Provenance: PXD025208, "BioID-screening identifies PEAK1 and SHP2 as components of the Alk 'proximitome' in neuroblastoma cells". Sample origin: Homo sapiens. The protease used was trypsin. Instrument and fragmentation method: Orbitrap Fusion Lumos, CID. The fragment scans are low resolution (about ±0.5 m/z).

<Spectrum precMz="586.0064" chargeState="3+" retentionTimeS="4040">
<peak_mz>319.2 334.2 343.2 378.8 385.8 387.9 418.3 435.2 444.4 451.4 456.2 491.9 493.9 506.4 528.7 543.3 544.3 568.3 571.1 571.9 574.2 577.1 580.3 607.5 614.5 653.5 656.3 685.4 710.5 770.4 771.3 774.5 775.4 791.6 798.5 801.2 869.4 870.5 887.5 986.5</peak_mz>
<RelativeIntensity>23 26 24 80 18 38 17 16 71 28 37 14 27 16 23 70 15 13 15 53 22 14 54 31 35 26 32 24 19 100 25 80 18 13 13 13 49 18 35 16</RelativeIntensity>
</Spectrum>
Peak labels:
m/z 319.2: y3
m/z 385.8: y7²⁺
m/z 418.3: b1
m/z 435.2: y8²⁺
m/z 456.2: y4
m/z 491.9: y9²⁺
m/z 493.9: b7²⁺
m/z 543.3: y5
m/z 544.3: y5 isotope
m/z 571.1: y11²⁺
m/z 580.3: precursor-H2O³⁺
m/z 607.5: b9²⁺
m/z 656.3: y6
m/z 685.4: b4-H2O
m/z 710.5: b11-H2O²⁺
m/z 770.4: y7
m/z 771.3: y7 isotope
m/z 774.5: b5
m/z 775.4: b5 isotope
m/z 791.6: b13²⁺
m/z 869.4: y8
m/z 870.5: y8 isotope
m/z 887.5: b6
m/z 986.5: b7
Candidates, best first:
#1 (tmtpro)-LPTSALVNLSHGSR (confidence 0.99)
Molecular formula: C70[13C]7H131N21[15N]2O23
Monoisotopic mass: 1754.9964 Da
Precursor error: +0.6 ppm
Explained intensity: 61%
Taxon: Homo sapiens
Order not fixed by the main ion series: P2-T3, S4-A5, G12-S13